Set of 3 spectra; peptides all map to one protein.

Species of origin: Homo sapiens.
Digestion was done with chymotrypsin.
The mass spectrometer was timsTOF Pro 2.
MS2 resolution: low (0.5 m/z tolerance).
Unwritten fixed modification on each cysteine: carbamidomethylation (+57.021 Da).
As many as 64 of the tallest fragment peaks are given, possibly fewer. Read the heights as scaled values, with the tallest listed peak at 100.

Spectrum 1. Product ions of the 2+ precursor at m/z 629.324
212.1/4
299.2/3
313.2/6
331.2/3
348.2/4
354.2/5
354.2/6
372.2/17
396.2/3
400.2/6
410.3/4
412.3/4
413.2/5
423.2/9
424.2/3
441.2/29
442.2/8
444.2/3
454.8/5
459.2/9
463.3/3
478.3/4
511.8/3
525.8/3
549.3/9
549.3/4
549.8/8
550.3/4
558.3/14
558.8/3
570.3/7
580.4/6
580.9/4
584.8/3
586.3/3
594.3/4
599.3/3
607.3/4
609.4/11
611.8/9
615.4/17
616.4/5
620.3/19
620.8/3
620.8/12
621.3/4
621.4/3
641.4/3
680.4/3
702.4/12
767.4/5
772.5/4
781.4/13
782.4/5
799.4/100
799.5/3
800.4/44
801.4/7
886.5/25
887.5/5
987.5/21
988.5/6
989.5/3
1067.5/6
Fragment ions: 615.4 -> y7, 702.4 -> y8 +S, 799.4 -> y9 +P, 400.2 -> y9^2, 886.5 -> y10 +S, 987.5 -> y11 +T, 558.3 -> y12^2 +Q, 372.2 -> b4, 459.2 -> b5 +S, 1067.5 -> b12, 781.4 -> y9-H2O, 549.3 -> y12-H2O^2, 354.2 -> b4-H2O, 441.2 -> b5-H2O, 620.3 -> precursor-H2O^2, 616.4 -> y7 M+1, 887.5 -> y10 M+1, 988.5 -> y11 M+1
Ranked matches: {"AAQTSPSPKAGAAT": 0.99}

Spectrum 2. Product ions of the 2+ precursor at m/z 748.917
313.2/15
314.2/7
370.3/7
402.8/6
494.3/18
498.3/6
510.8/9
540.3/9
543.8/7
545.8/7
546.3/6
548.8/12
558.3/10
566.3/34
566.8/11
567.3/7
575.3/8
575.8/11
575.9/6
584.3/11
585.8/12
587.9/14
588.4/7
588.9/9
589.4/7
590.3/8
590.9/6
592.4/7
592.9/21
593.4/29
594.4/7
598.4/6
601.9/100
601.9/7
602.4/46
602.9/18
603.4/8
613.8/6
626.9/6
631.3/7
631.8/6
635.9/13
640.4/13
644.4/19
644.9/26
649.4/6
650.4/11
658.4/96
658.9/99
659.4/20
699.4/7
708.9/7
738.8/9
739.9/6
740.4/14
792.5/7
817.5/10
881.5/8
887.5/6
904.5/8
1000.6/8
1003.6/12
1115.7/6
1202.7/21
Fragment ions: 494.3 -> y4, 593.4 -> y5 +V, 603.4 -> b6, 817.5 -> b8 +IT, 904.5 -> b9 +S, 1003.6 -> b10 +V, 566.3 -> b11^2 +Q, 1202.7 -> b12 +A, 601.9 -> b12^2, 658.4 -> b13^2 +I, 313.2 -> b3-H2O, 498.3 -> b5-H2O, 699.4 -> b7-NH3, 887.5 -> b9-NH3, 575.3 -> a6 or y5-H2O, 594.4 -> y5 M+1
Ranked matches: {"TTKKGSITSVQAIY": 0.99}

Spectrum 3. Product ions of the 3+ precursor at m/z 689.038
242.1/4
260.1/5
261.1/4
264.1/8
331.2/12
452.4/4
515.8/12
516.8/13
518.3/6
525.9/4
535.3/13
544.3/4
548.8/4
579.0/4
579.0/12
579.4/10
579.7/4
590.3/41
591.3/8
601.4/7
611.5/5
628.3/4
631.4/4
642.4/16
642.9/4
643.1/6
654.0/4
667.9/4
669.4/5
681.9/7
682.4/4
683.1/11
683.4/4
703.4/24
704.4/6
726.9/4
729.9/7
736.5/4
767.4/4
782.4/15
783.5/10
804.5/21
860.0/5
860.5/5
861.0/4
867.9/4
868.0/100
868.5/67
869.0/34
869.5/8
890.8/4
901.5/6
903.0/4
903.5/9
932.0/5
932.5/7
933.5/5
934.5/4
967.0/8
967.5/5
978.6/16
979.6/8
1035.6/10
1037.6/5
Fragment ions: 264.1 -> y2 +MN, 590.3 -> y5 +GRI, 703.4 -> y6 +L, 804.5 -> y7 +T, 515.8 -> y9^2 +PE, 544.3 -> y10^2 +G, 642.4 -> y12^2 +PV, 868.0 -> y16^2, 579.0 -> y16^3, 903.5 -> y17^2 +A, 932.0 -> y18^2 +G, 260.1 -> b3 +DSG, 331.2 -> b4 +A, 669.4 -> b7 +PIK, 782.4 -> b8 +I, 978.6 -> b10 +PV, 1035.6 -> b11 +G, 518.3 -> b11^2, 631.4 -> b13^2 +PE, 681.9 -> b14^2 +T, 901.5 -> b18^2, 535.3 -> y10-H2O^2, 242.1 -> b3-H2O, 683.1 -> precursor-H2O^3, 591.3 -> y5 M+1, 704.4 -> y6 M+1, 979.6 -> b10 M+1
Ranked matches: {"DSGAPIKIPVGPETLGRIMN": 0.99}

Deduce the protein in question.
ATP synthase F(1) complex subunit beta, mitochondrial (ATP5F1B, P06576).

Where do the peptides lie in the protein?
AAQTSPSPKAGAAT (47-60), DSGAPIKIPVGPETLGRIMN (127-146), TTKKGSITSVQAIY (348-361).

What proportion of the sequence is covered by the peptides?
The peptides include 48 of the 529 residues of the protein (9%).